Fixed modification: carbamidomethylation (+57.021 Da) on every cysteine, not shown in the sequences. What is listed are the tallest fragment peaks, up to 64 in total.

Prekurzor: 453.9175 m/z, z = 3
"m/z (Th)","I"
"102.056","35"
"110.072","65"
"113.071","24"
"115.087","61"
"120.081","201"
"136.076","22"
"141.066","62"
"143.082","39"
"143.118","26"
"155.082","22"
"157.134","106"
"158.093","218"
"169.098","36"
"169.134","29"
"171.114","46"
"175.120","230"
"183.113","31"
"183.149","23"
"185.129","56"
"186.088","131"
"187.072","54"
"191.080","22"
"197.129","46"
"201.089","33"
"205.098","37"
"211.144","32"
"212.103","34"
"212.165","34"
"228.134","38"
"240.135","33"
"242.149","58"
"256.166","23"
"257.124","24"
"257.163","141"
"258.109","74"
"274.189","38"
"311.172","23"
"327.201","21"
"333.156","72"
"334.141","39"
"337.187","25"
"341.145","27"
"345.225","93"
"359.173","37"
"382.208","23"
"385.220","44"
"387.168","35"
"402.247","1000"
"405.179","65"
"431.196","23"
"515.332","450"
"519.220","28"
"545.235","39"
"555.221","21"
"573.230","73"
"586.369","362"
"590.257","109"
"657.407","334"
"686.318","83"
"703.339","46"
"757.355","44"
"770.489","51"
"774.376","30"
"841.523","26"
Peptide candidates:
1. NAFGEALAALGAVR [99%]
Elemental formula: C60H98N18O18
Monoisotopic mass: 1358.7306 Da
Mass error: +0.0 ppm
Cleavages seen: 11 of 13
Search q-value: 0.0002
From protein: Transketolase 2 (tktB, A0ABY3YVY9)
Residues: 319-332
Species: Streptomyces rimosus
Ions assigned:
  175.120 y1 +R
  274.189 y2 +V
  345.225 y3 +A
  402.247 y4 +G
  515.332 y5 +L
  586.369 y6 +A
  657.407 y7 +A
  770.489 y8 +L
  841.523 y9 +A
  186.088 b2 +NA
  333.156 b3 +F
  519.220 b5 +GE
  590.257 b6 +A
  703.339 b7 +L
  774.376 b8 +A
  257.163 y2-NH3
  385.220 y4-NH3
  573.230 b6-NH3
  686.318 b7-NH3
  757.355 b8-NH3
  158.093 a2
  115.087 int AA-CO
  143.082 int AA
  143.118 int LG-CO
  157.134 int AL-CO
  171.114 int LG
  185.129 int AL
  187.072 int GE
  201.089 int EA
  205.098 int FG
  228.134 int GAV
  242.149 int ALG
  256.166 int ALA
  258.109 int GEA
  327.201 int ALAA
  334.141 int FGE
  405.179 int AFGE
  102.056 immonium E
  120.081 immonium F

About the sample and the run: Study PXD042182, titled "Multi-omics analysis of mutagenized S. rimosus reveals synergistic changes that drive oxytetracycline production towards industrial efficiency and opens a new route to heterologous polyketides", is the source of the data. The biological source of the sample is Streptomyces rimosus subsp. rimosus. Conditions of this sample: material: cells. The proteins were cleaved with trypsin. Mass spectrometer: Q Exactive HF. The peak lists were processed by MaxQuant, which moves fragments of known charge to their 1+ m/z.